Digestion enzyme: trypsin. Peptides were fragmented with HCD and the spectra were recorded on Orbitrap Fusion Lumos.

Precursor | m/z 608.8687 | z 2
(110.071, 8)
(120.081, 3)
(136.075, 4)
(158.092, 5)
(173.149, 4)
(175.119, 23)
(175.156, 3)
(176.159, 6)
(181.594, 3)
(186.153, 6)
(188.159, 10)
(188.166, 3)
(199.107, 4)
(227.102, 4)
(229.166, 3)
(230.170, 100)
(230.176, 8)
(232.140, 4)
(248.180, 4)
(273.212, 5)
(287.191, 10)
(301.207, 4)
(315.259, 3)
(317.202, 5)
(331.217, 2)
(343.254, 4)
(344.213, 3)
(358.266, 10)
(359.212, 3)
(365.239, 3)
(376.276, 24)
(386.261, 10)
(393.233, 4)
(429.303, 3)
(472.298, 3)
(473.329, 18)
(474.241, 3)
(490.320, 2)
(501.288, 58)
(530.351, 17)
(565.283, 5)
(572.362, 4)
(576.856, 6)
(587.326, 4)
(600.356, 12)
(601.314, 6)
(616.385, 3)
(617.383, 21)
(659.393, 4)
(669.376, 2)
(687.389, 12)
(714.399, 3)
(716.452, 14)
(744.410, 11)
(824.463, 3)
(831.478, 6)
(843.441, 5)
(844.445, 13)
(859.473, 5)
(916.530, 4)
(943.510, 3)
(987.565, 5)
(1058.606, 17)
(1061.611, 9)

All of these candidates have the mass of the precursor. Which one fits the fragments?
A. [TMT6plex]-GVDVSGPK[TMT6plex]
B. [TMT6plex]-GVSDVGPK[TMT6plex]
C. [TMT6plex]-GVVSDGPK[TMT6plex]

(A)
Matched b and y ions stand at 12 for A, 8 for B and 9 for C.

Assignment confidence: 99%
Marked peaks:
cleaved tag 230.170
b1 287.191
a2 358.266
y1 376.276
b2 386.261
y2 473.329
b3 501.288
y3 530.351
a4 572.362
b4 600.356
y4 617.383
a5 659.393
b5-H2O 669.376
b5 687.389
y5 716.452
b6 744.410
y6 831.478